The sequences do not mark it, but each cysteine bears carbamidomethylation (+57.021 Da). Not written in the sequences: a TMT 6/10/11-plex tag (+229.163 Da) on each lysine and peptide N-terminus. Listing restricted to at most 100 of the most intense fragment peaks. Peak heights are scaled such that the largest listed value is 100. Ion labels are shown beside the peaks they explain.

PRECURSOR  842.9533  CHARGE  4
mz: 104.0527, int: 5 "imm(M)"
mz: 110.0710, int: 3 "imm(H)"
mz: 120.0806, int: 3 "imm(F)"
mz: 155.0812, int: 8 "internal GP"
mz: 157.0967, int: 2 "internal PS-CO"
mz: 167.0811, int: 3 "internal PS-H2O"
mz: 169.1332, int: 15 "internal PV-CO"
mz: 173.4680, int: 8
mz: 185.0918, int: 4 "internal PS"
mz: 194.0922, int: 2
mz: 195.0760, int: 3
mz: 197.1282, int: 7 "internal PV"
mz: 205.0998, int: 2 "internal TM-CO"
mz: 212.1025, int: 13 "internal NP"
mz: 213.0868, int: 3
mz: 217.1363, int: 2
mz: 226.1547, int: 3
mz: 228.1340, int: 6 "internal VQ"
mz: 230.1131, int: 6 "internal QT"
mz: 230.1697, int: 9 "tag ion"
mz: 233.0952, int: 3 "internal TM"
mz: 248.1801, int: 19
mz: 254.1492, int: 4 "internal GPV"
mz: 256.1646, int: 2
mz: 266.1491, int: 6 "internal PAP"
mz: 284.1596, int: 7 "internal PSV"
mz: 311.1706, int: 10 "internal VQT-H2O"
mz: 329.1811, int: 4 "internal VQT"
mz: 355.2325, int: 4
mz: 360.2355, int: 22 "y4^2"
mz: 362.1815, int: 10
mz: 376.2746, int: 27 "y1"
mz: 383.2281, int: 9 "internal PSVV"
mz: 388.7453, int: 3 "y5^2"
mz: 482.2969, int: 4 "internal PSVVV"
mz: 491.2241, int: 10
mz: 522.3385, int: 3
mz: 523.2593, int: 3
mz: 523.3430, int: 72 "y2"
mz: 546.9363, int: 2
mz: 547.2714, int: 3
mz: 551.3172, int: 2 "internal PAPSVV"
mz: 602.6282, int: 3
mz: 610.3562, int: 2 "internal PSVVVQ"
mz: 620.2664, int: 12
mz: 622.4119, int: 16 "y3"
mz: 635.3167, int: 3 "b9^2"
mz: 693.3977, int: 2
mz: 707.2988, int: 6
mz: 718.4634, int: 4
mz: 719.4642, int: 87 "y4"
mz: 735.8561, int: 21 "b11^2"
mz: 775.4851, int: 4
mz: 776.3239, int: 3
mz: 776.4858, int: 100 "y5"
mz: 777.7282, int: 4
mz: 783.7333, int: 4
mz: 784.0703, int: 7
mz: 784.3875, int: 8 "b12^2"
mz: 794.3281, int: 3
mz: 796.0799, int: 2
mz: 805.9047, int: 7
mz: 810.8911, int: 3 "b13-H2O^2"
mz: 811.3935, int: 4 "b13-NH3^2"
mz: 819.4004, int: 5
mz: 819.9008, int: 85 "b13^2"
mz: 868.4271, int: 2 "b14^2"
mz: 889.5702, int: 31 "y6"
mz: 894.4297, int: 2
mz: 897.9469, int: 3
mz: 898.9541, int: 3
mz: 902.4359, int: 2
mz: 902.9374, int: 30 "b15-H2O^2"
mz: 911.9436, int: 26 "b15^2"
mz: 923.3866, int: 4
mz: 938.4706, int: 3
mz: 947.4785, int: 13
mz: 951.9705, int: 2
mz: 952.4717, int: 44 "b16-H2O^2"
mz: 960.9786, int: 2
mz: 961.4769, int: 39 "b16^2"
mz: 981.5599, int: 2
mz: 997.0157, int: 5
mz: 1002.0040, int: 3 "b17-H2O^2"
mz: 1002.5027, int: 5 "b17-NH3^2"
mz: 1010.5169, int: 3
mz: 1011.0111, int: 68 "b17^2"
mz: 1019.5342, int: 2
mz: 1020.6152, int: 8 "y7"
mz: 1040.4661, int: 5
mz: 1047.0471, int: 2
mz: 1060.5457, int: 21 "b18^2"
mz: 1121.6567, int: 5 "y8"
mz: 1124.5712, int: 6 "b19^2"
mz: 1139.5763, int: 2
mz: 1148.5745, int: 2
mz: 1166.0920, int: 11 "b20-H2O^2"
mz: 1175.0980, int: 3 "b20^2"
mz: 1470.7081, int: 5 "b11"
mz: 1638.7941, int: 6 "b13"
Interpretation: Q[Ammonia-loss]LHEESSFVSNPAPSVVVQTMLGPVFK (prob. 0.55); or QLHEESSFVSN[Ammonia-loss]PAPSVVVQTMLGPVFK (prob. 0.10)
The doubt is over which residue is modified.

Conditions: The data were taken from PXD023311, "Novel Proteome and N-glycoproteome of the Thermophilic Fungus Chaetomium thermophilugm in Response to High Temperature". The material is from Thermochaetoides thermophila. Experimental condition: strain: CGMCC 3.17990; material: mycelium; medium: CCM medium; time: 3 days growth; temperature: 30, 50 and 55 °C mixed in one TMT set; fraction: 2. Proteolytic enzyme: trypsin. MS instrument: Q Exactive Plus | fragmentation: HCD.